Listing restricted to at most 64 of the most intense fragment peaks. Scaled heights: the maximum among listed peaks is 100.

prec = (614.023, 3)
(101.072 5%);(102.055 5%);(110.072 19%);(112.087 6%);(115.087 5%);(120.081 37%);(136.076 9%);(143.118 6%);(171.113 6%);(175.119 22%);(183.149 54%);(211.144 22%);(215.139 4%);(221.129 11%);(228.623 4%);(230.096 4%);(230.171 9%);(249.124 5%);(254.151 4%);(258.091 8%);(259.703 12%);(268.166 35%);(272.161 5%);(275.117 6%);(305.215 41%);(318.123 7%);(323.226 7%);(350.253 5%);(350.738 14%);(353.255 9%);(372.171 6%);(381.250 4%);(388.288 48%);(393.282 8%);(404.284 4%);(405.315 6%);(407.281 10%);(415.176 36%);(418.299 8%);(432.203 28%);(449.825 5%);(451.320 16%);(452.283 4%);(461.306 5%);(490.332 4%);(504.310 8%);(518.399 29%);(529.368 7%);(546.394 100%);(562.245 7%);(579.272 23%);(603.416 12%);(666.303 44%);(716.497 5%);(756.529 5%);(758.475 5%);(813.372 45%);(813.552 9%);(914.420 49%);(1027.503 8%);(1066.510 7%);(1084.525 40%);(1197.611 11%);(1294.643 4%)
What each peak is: 175.119 -> y(1), 432.203 -> y(3), 579.272 -> y(4), 666.303 -> y(5), 813.372 -> y(6), 914.420 -> y(7), 1027.503 -> y(8), 1084.525 -> y(9), 1197.611 -> y(10), 546.394 -> b(2), 756.529 -> b(4), 813.552 -> b(5), 407.281 -> b(5)++, 318.123 -> y(2)-NH3, 415.176 -> y(3)-NH3, 562.245 -> y(4)-NH3, 1066.510 -> y(9)-H2O, 529.368 -> b(2)-NH3, 405.315 -> a(1), 518.399 -> a(2), 143.118 -> LG-CO internal, 171.113 -> LG internal, 183.149 -> LP-CO internal, 211.144 -> LP internal, 215.139 -> LT internal, 221.129 -> TF-CO internal, 230.096 -> PC(+57.02)-CO internal, 249.124 -> TF internal, 254.151 -> GLT-H2O internal, 258.091 -> PC(+57.02) internal, 268.166 -> PLG internal, 272.161 -> GLT internal, 381.250 -> LPLG internal, 112.087 -> Imm-R-NH3, 120.081 -> Imm-F, 305.215 -> cleaved tag
Likeliest peptide: (+304.21)-KLPLGLTFSFPC(+57.02)R
Confidence: moderate
Other contenders: K(+304.21)LPLGLTFSFPC(+57.02)R (very low)
The site of the modification is ambiguous.
Measured neutral mass: 1839.047 Da

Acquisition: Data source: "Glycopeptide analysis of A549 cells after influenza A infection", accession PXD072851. Experimental condition: organism: Homo sapiens; influenza A virus; strain: A549; material: cells; fraction: F13. The enzyme used for digestion was trypsin. The method of fragmentation was HCD.